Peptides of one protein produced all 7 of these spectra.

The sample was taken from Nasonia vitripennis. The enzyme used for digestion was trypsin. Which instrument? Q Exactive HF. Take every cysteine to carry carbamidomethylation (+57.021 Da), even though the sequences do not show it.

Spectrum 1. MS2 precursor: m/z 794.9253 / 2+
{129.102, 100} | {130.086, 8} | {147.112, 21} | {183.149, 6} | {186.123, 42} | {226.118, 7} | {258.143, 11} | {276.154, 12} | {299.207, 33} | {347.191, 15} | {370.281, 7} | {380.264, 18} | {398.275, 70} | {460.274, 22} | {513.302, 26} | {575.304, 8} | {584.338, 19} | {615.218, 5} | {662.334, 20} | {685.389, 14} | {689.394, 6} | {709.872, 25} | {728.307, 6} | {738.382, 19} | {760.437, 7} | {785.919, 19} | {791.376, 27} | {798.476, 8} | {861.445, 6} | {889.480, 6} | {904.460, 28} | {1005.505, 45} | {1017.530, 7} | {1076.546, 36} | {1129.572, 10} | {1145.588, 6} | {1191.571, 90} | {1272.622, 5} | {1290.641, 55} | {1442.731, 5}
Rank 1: LGKVDATIESDLAEK, probability 99%
Assignments:
{129.102, 100} (y1-18) | {130.086, 8} (y1-17) | {147.112, 21} (y1) | {183.149, 6} (?) | {186.123, 42} (internal GK) | {226.118, 7} (?) | {258.143, 11} (y2-18) | {276.154, 12} (y2) | {299.207, 33} (b3) | {347.191, 15} (y3) | {370.281, 7} (a4) | {380.264, 18} (b4-18) | {398.275, 70} (b4) | {460.274, 22} (y4) | {513.302, 26} (b5) | {575.304, 8} (y5) | {584.338, 19} (b6) | {615.218, 5} (?) | {662.334, 20} (y6) | {685.389, 14} (b7) | {689.394, 6} (?) | {709.872, 25} (y13(2+)) | {728.307, 6} (?) | {738.382, 19} (y14(2+)) | {760.437, 7} (?) | {785.919, 19} (prec-18(2+)) | {791.376, 27} (y7) | {798.476, 8} (b8) | {861.445, 6} (?) | {889.480, 6} (?) | {904.460, 28} (y8) | {1005.505, 45} (y9) | {1017.530, 7} (?) | {1076.546, 36} (y10) | {1129.572, 10} (b11) | {1145.588, 6} (?) | {1191.571, 90} (y11) | {1272.622, 5} (y12-18) | {1290.641, 55} (y12) | {1442.731, 5} (b14)

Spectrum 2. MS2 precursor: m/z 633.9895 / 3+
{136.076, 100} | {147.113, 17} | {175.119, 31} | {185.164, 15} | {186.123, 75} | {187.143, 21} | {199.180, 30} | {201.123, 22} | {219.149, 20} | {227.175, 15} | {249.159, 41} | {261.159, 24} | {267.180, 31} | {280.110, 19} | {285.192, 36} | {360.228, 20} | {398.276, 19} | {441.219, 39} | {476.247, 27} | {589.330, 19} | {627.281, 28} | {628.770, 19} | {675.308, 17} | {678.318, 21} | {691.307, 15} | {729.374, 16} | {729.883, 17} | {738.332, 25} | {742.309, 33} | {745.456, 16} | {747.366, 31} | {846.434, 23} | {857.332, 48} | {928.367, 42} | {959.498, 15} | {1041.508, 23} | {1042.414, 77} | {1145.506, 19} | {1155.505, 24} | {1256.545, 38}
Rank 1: GKVLFVTINADDADHER, probability 99%
Assignments:
{136.076, 100} (?) | {147.113, 17} (?) | {175.119, 31} (y1) | {185.164, 15} (?) | {186.123, 75} (b2) | {187.143, 21} (?) | {199.180, 30} (?) | {201.123, 22} (internal VT) | {219.149, 20} (?) | {227.175, 15} (?) | {249.159, 41} (?) | {261.159, 24} (internal LF) | {267.180, 31} (b3-18) | {280.110, 19} (?) | {285.192, 36} (b3) | {360.228, 20} (internal VLF) | {398.276, 19} (b4) | {441.219, 39} (y3) | {476.247, 27} (?) | {589.330, 19} (?) | {627.281, 28} (y5) | {628.770, 19} (y11(2+)) | {675.308, 17} (?) | {678.318, 21} (y12(2+)) | {691.307, 15} (?) | {729.374, 16} (?) | {729.883, 17} (?) | {738.332, 25} (?) | {742.309, 33} (y6) | {745.456, 16} (b7) | {747.366, 31} (?) | {846.434, 23} (?) | {857.332, 48} (y7) | {928.367, 42} (y8) | {959.498, 15} (?) | {1041.508, 23} (?) | {1042.414, 77} (y9) | {1145.506, 19} (?) | {1155.505, 24} (y10) | {1256.545, 38} (y11)

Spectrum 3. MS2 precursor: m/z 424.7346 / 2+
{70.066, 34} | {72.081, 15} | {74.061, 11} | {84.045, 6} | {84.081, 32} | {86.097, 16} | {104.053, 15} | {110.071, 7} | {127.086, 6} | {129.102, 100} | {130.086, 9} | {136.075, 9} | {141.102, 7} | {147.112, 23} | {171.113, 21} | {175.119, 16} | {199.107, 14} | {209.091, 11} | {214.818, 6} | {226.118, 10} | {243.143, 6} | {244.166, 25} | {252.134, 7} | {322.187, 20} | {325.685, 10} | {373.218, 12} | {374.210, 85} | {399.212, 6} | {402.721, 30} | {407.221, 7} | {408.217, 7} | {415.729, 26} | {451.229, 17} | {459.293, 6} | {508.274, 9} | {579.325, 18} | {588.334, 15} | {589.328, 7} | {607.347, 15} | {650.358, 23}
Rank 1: TPAKEFR, probability 99%
Assignments:
{70.066, 34} (imm. P) | {72.081, 15} (?) | {74.061, 11} (a1) | {84.045, 6} (imm. E-18) | {84.081, 32} (imm. K-17) | {86.097, 16} (?) | {104.053, 15} (?) | {110.071, 7} (?) | {127.086, 6} (?) | {129.102, 100} (?) | {130.086, 9} (?) | {136.075, 9} (?) | {141.102, 7} (?) | {147.112, 23} (?) | {171.113, 21} (a2) | {175.119, 16} (y1) | {199.107, 14} (b2) | {209.091, 11} (?) | {214.818, 6} (?) | {226.118, 10} (?) | {243.143, 6} (?) | {244.166, 25} (?) | {252.134, 7} (b3-18) | {322.187, 20} (y2) | {325.685, 10} (y5(2+)) | {373.218, 12} (?) | {374.210, 85} (y6(2+)) | {399.212, 6} (?) | {402.721, 30} (?) | {407.221, 7} (?) | {408.217, 7} (?) | {415.729, 26} (prec-18(2+)) | {451.229, 17} (y3) | {459.293, 6} (?) | {508.274, 9} (?) | {579.325, 18} (y4) | {588.334, 15} (?) | {589.328, 7} (?) | {607.347, 15} (?) | {650.358, 23} (y5)

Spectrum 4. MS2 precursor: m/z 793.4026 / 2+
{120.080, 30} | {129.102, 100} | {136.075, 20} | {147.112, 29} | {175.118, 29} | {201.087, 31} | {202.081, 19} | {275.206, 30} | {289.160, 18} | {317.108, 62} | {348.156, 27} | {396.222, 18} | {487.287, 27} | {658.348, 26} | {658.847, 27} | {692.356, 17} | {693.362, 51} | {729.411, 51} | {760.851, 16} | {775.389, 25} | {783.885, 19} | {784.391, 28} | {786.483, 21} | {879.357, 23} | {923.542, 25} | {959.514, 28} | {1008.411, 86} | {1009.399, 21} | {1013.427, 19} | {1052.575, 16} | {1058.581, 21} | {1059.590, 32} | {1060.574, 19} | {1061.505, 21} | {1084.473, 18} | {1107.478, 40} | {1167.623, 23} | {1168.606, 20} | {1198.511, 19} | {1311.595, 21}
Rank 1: AEFADEHNVANLKK, probability 99%
Assignments:
{120.080, 30} (imm. F) | {129.102, 100} (y1-18) | {136.075, 20} (?) | {147.112, 29} (y1) | {175.118, 29} (?) | {201.087, 31} (b2) | {202.081, 19} (?) | {275.206, 30} (y2) | {289.160, 18} (?) | {317.108, 62} (?) | {348.156, 27} (b3) | {396.222, 18} (?) | {487.287, 27} (?) | {658.348, 26} (?) | {658.847, 27} (?) | {692.356, 17} (?) | {693.362, 51} (y12(2+)) | {729.411, 51} (?) | {760.851, 16} (?) | {775.389, 25} (?) | {783.885, 19} (?) | {784.391, 28} (prec-18(2+)) | {786.483, 21} (y7) | {879.357, 23} (?) | {923.542, 25} (y8) | {959.514, 28} (?) | {1008.411, 86} (?) | {1009.399, 21} (?) | {1013.427, 19} (b9) | {1052.575, 16} (y9) | {1058.581, 21} (?) | {1059.590, 32} (?) | {1060.574, 19} (?) | {1061.505, 21} (?) | {1084.473, 18} (b10) | {1107.478, 40} (?) | {1167.623, 23} (y10) | {1168.606, 20} (?) | {1198.511, 19} (b11) | {1311.595, 21} (b12)

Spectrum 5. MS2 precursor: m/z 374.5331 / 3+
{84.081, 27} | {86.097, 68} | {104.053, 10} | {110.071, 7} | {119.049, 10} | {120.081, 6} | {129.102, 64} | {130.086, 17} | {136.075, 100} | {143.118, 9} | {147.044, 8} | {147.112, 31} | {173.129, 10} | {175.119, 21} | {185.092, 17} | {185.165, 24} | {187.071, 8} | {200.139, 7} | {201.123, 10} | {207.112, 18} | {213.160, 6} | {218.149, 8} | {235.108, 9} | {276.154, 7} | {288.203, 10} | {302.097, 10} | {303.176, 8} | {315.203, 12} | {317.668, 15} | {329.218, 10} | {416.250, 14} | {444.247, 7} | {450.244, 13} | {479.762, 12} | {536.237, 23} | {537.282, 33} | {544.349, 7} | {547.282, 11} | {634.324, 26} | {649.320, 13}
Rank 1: YADDLKTPAK, probability 99%
Assignments:
{84.081, 27} (imm. K-17) | {86.097, 68} (imm. L/I) | {104.053, 10} (?) | {110.071, 7} (?) | {119.049, 10} (?) | {120.081, 6} (?) | {129.102, 64} (y1-18) | {130.086, 17} (y1-17) | {136.075, 100} (imm. Y) | {143.118, 9} (?) | {147.044, 8} (?) | {147.112, 31} (y1) | {173.129, 10} (?) | {175.119, 21} (?) | {185.092, 17} (?) | {185.165, 24} (?) | {187.071, 8} (internal AD) | {200.139, 7} (y2-18) | {201.123, 10} (y2-17) | {207.112, 18} (a2) | {213.160, 6} (?) | {218.149, 8} (y2) | {235.108, 9} (b2) | {276.154, 7} (?) | {288.203, 10} (?) | {302.097, 10} (internal ADD) | {303.176, 8} (?) | {315.203, 12} (y3) | {317.668, 15} (?) | {329.218, 10} (y6(2+)) | {416.250, 14} (y4) | {444.247, 7} (y8(2+)) | {450.244, 13} (?) | {479.762, 12} (y9(2+)) | {536.237, 23} (?) | {537.282, 33} (?) | {544.349, 7} (y5) | {547.282, 11} (?) | {634.324, 26} (?) | {649.320, 13} (?)

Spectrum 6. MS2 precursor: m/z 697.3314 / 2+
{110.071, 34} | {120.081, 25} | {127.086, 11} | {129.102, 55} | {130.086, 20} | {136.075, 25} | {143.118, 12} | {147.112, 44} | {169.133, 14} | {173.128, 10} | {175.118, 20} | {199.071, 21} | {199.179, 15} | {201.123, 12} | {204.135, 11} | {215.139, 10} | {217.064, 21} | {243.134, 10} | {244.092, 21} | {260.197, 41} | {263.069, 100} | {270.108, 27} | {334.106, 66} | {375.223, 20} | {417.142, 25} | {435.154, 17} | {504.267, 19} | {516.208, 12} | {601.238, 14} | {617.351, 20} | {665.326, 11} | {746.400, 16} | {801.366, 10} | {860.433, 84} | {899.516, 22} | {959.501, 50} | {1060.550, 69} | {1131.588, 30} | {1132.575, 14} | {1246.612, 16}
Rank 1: M[Oxidation]DATVNELEDIK, probability 99%
Assignments:
{110.071, 34} (?) | {120.081, 25} (?) | {127.086, 11} (?) | {129.102, 55} (y1-18) | {130.086, 20} (y1-17) | {136.075, 25} (?) | {143.118, 12} (?) | {147.112, 44} (y1) | {169.133, 14} (?) | {173.128, 10} (internal TV-28) | {175.118, 20} (?) | {199.071, 21} (b2-64) | {199.179, 15} (?) | {201.123, 12} (internal TV) | {204.135, 11} (?) | {215.139, 10} (internal EL-28) | {217.064, 21} (?) | {243.134, 10} (internal EL) | {244.092, 21} (internal NE) | {260.197, 41} (y2) | {263.069, 100} (b2) | {270.108, 27} (b3-64) | {334.106, 66} (b3) | {375.223, 20} (y3) | {417.142, 25} (b4-18) | {435.154, 17} (b4) | {504.267, 19} (y4) | {516.208, 12} (b5-18) | {601.238, 14} (?) | {617.351, 20} (y5) | {665.326, 11} (prec-64(2+)) | {746.400, 16} (?) | {801.366, 10} (?) | {860.433, 84} (y7) | {899.516, 22} (?) | {959.501, 50} (y8) | {1060.550, 69} (y9) | {1131.588, 30} (y10) | {1132.575, 14} (?) | {1246.612, 16} (y11)

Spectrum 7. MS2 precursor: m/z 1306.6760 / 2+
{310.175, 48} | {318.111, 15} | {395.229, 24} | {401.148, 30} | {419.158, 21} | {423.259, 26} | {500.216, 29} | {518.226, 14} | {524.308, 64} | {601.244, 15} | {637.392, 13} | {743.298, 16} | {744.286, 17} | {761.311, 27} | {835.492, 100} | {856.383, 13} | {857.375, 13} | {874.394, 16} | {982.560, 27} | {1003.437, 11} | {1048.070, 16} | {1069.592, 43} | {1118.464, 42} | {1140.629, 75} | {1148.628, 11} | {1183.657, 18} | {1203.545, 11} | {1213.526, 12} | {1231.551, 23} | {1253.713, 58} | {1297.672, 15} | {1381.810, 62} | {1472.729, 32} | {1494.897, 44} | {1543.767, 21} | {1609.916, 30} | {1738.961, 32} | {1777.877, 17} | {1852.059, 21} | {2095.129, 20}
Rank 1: MDATVNELEDIKIASFPTITLYK, probability 99%
Assignments:
{310.175, 48} (y2) | {318.111, 15} (b3) | {395.229, 24} (?) | {401.148, 30} (b4-18) | {419.158, 21} (b4) | {423.259, 26} (y3) | {500.216, 29} (b5-18) | {518.226, 14} (b5) | {524.308, 64} (y4) | {601.244, 15} (?) | {637.392, 13} (y5) | {743.298, 16} (b7-18) | {744.286, 17} (b7-17) | {761.311, 27} (b7) | {835.492, 100} (y7) | {856.383, 13} (b8-18) | {857.375, 13} (b8-17) | {874.394, 16} (b8) | {982.560, 27} (y8) | {1003.437, 11} (b9) | {1048.070, 16} (y18(2+)) | {1069.592, 43} (y9) | {1118.464, 42} (b10) | {1140.629, 75} (y10) | {1148.628, 11} (?) | {1183.657, 18} (?) | {1203.545, 11} (?) | {1213.526, 12} (?) | {1231.551, 23} (b11) | {1253.713, 58} (y11) | {1297.672, 15} (prec-18(2+)) | {1381.810, 62} (y12) | {1472.729, 32} (b13) | {1494.897, 44} (y13) | {1543.767, 21} (b14) | {1609.916, 30} (y14) | {1738.961, 32} (y15) | {1777.877, 17} (b16) | {1852.059, 21} (y16) | {2095.129, 20} (y18)

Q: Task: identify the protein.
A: Protein disulfide-isomerase (100121753, A0A7M7G6G1).

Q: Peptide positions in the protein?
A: LGKVDATIESDLAEK (81-95), AEFADEHNVANLKK (213-226), YADDLKTPAK (270-279), TPAKEFR (276-282), GKVLFVTINADDADHER (283-299), MDATVNELEDIK (424-435), MDATVNELEDIKIASFPTITLYK (424-446).

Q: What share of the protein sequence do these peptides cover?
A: Sequence coverage: 82/496 residues, 17%.